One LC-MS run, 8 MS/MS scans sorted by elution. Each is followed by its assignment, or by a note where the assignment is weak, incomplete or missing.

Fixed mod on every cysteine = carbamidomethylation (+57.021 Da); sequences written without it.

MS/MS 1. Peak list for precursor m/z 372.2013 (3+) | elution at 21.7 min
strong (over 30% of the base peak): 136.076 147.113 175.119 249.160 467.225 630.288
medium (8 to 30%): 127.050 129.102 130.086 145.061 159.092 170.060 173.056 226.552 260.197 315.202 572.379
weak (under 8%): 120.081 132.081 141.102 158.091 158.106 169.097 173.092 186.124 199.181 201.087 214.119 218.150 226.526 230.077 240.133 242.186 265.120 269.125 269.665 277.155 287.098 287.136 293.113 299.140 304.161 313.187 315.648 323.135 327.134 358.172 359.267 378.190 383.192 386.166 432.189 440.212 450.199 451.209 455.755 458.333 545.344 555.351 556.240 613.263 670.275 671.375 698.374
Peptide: WEKENIPAK (high, 90%)
Intensity explained: 18%
Bonds covered: 5 of 8
Peak annotations: y1 at 147.113, y1-H2O at 129.102, y1-NH3 at 130.086, y3 at 315.202, imm W at 159.092, b4++ at 287.136, y2 at 218.150, y6 at 671.375, b5-NH3 at 670.275, y3++ at 158.106, y8-H2O++ at 455.755, b4-NH3 at 556.240

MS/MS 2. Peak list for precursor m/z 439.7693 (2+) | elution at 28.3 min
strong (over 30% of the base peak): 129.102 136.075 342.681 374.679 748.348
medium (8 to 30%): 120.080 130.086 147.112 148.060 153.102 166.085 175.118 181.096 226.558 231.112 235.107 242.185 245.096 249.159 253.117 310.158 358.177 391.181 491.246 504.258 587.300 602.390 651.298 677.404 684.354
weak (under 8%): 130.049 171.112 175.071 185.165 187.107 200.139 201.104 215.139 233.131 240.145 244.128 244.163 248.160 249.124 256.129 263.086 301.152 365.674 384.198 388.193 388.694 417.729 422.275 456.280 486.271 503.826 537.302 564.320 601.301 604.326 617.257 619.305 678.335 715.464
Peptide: YIVDKLK (high, 95%)
Intensity explained: 28%
Bonds covered: 4 of 6
Peak annotations: y1-H2O at 129.102, imm Y at 136.075, a2 at 249.159, y1 at 147.112, y5 at 602.390, y1-NH3 at 130.086, y2-H2O at 242.185, b4 at 491.246, y6 at 715.464

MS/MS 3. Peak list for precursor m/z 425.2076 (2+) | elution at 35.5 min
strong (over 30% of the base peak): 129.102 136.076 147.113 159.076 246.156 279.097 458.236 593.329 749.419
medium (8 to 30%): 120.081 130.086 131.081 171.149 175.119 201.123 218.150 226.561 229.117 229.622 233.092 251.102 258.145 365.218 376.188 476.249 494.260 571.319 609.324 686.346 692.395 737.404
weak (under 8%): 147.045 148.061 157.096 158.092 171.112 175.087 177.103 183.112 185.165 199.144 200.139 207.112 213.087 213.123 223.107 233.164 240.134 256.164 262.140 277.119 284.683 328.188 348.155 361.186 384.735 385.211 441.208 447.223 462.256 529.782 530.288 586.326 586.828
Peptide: YDLPDAR (very high, 99%)
Intensity explained: 37%
Bonds covered: 6 of 6
Peak annotations: imm Y at 136.076, y2 at 246.156, y4 at 458.236, b2 at 279.097, y1 at 175.119, y5 at 571.319, a2 at 251.102, y6 at 686.346, y4++ at 229.622, y1-NH3 at 158.092, y4-NH3 at 441.208, y3 at 361.186
Likely co-fragmented peptide: TGVVEFAK (2+), giving y1 at 147.113, b2 at 159.076, y2 at 218.150, b3 at 258.145, y3 at 365.218, y4 at 494.260, y5 at 593.329, y6 at 692.395, y7 at 749.419

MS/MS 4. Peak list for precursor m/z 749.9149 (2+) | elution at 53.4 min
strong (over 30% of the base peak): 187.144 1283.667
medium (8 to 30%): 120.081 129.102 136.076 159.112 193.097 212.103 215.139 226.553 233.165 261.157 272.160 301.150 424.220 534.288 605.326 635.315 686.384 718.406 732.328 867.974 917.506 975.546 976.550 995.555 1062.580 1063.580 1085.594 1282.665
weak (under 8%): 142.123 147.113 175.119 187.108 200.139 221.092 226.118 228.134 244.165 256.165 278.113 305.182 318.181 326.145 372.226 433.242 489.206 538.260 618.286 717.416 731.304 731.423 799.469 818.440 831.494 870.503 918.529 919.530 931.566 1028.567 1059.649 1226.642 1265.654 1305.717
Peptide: SVNLGGTAIGTGVGAPK (very high, 99%)
Intensity explained: 18%
Bonds covered: 10 of 16
Peak annotations: y1-H2O at 129.102, y13 at 1085.594, b3 at 301.150, y8 at 686.384, y13-H2O++ at 534.288, a2 at 159.112, b2 at 187.108, y2 at 244.165, y12 at 1028.567, y1 at 147.113, y10 at 870.503, y9 at 799.469, y4 at 372.226
Likely co-fragmented peptide: TIGYSGSILATQSAK (2+), giving b2 at 215.139, b3 at 272.160, y3 at 305.182, y4 at 433.242, y6 at 605.326, y7 at 718.406, y8 at 831.494, y9 at 918.529, y10 at 975.546, y11 at 1062.580, y13 at 1282.665

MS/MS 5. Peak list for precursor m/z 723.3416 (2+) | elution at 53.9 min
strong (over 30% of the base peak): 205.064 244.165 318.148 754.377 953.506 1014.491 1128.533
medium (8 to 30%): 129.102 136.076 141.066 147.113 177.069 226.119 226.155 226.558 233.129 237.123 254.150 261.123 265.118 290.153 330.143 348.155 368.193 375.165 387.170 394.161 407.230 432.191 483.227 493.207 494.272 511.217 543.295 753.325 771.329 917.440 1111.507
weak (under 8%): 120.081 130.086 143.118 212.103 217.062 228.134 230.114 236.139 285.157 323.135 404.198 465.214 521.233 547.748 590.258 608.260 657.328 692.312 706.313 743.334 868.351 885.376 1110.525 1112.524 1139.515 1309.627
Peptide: M(ox)GINPYPYSYPK (very high, 99%)
Intensity explained: 74%
Bonds covered: 9 of 11
Peak annotations: y6 at 754.377, b3 at 318.148, y8 at 1014.491, b2 at 205.064, y2 at 244.165, y9 at 1128.533, a3 at 290.153, y1-H2O at 129.102, b3-CH4SO at 254.150, imm Y at 136.076, y2-H2O at 226.155, internal PY-CO at 233.129, internal PY at 261.123, b4 at 432.191, y7 at 917.440, a2 at 177.069, y1 at 147.113, internal PYS-H2O at 330.143, b4-CH4SO at 368.193, y3 at 407.230, internal PYS at 348.155, internal YPYS at 511.217, internal PYPYSY at 771.329, internal NPY at 375.165, b2-CH4SO at 141.066, y9-NH3 at 1111.507, internal IN at 228.134, y1-NH3 at 130.086, internal GIN at 285.157, a4 at 404.198, y5 at 657.328, y9-H2O at 1110.525, b6 at 692.312, internal NP at 212.103

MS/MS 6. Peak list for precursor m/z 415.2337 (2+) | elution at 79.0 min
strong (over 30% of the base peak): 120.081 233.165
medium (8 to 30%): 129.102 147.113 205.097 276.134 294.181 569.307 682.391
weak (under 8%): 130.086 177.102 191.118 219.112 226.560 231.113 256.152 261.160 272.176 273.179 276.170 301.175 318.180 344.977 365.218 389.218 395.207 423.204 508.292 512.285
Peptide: FLGFAFK (very high, 99%)
Intensity explained: 92%
Bonds covered: 6 of 6
Peak annotations: imm F at 120.081, a2 at 233.165, y5 at 569.307, internal GFA at 276.134, y2 at 294.181, y1 at 147.113, y6 at 682.391, internal GF at 205.097, y1-H2O at 129.102, y3 at 365.218, b2 at 261.160, y1-NH3 at 130.086, internal GF-CO at 177.102, y4 at 512.285, b3 at 318.180, y2-H2O at 276.170, internal LGFA at 389.218, internal FA-CO at 191.118, internal GFAF at 423.204, internal FA at 219.112

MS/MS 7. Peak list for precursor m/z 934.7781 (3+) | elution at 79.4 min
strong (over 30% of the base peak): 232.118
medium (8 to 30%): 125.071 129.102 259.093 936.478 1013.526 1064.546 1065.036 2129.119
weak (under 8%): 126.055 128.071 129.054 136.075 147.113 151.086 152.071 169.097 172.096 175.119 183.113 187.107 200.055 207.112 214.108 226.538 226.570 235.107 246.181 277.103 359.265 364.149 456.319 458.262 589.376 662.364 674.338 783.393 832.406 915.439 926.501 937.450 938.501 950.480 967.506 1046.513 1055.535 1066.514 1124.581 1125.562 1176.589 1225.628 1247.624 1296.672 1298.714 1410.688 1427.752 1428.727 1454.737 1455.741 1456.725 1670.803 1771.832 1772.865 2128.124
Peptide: (pyro)-QVEGTDVYVYTHSEMLPAHGYPGLR (low, 60%)
Peak annotations: y13-NH3 at 1410.688, y9 at 967.506, y1 at 175.119, imm Y at 136.075, y9-NH3 at 950.480, a2 at 183.113, y6 at 662.364

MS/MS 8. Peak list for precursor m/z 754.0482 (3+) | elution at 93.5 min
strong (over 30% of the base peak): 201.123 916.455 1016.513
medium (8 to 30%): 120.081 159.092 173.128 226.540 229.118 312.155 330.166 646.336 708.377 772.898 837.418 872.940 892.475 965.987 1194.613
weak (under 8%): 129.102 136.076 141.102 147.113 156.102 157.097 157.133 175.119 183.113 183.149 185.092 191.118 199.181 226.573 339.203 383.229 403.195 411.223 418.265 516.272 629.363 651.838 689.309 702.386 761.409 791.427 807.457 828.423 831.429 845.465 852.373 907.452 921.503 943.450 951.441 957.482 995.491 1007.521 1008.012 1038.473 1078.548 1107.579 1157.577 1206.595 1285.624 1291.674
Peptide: DITVSAEELQTIEEELRER (very high, 99%)
Intensity explained: 67%
Bonds covered: 11 of 18
Peak annotations: y15++ at 916.455, a2 at 201.123, y17++ at 1016.513, y16++ at 965.987, b3-H2O at 312.155, b2 at 229.118, y14++ at 872.940, y13++ at 837.418, b3 at 330.166, y12++ at 772.898, y11++ at 708.377, y1 at 175.119, b4-H2O at 411.223, y15-H2O++ at 907.452, y6 at 831.429, y10++ at 651.838, y7-NH3 at 943.450, y9-NH3 at 1157.577, y16-NH3++ at 957.482, y10-NH3 at 1285.624, y13-H2O++ at 828.423, y5 at 702.386

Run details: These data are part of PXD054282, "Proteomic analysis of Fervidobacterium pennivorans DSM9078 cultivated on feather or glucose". Material from Fervidobacterium pennivorans DSM 9078 was analysed. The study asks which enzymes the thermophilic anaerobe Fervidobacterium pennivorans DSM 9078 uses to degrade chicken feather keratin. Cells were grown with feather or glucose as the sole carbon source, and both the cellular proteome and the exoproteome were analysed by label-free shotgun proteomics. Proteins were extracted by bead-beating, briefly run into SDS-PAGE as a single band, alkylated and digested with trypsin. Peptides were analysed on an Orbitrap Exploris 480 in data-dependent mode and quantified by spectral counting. Sample conditions: strain: DSM 9078; genome: CP003260. Digestion enzyme: trypsin. Instrument for these spectra: Orbitrap Exploris 480.